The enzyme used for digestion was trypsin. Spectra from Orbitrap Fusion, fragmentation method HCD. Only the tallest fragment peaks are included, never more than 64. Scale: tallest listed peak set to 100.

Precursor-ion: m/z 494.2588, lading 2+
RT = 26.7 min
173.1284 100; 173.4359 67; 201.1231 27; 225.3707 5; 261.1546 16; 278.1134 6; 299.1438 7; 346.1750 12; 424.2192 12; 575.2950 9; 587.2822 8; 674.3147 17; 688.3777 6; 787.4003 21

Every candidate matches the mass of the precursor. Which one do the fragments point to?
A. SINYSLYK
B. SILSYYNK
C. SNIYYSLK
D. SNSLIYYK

B, sequence SILSYYNK.

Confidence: 0.99
Peak labels:
ion	m/z
y_2	261.15
y_3	424.22
y_4	587.28
y_5	674.31
y_6	787.40
b_2	201.12
a_2	173.13
internal-YN	278.11